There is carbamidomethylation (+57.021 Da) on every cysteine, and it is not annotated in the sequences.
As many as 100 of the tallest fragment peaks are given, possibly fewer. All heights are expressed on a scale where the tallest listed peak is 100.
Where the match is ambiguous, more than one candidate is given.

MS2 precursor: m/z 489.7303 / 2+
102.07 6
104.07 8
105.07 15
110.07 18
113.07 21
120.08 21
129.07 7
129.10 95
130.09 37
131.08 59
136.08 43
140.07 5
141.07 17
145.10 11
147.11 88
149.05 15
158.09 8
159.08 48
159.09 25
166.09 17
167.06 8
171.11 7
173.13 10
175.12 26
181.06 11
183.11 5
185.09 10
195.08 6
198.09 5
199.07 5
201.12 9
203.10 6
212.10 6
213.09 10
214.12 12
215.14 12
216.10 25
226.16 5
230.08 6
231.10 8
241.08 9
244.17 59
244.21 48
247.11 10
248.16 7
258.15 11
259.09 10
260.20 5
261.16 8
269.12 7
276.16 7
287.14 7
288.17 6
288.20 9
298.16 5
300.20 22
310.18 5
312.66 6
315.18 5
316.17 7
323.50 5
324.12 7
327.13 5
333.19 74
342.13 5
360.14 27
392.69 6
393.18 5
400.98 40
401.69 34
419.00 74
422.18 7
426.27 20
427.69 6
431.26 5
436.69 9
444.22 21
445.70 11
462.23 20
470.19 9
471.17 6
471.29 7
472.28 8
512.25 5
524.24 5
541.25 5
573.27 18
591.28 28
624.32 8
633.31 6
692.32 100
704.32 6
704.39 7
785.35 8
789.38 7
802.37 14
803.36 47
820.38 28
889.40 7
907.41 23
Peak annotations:
147.11  y1
333.19  y2
462.23  y3
591.28  y4
692.32  y5
820.38  y6
907.41  y7
159.08  b2
287.14  b3
129.10  y1-H2O
130.09  y1-NH3
315.18  y2-H2O
316.17  y2-NH3
444.22  y3-H2O
573.27  y4-H2O
802.37  y6-H2O
803.36  y6-NH3
401.69  y6-H2O^2
889.40  y7-H2O
445.70  y7-NH3^2
141.07  b2-H2O
269.12  b3-H2O
131.08  a2
198.09  int(SQ-H2O)
203.10  int(TE-CO)
213.09  int(TE-H2O)
216.10  int(SQ)
231.10  int(TE)
241.08  int(EE-H2O)
259.09  int(EE)
342.13  int(TEE-H2O)
360.14  int(TEE)
159.09  Imm-W
Likeliest peptide: ASQTEEWK
Confidence: 0.99
Elemental formula: C42H63N11O16 | Matched intensity: 53% | Backbone bonds with an ion: 7 of 7 | Protein match: Uncharacterized protein (EHI_068650, C4LU55) | Residues: 246-253 | Neutral mass: 977.446 Da | Stretches of unproven order: none

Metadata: Organism(s): Entamoeba histolytica HM-1:IMSS. Experimental condition: strain: HM-1:IMSS; material: trophozoites; genotype: empty vector (pEhEx-HA mock); treatment: DSP crosslinking; medium: BIS medium; extract: anti-HA co-immunoprecipitation eluate. Cleavage enzyme: trypsin. Spectrometer: Orbitrap Fusion Lumos.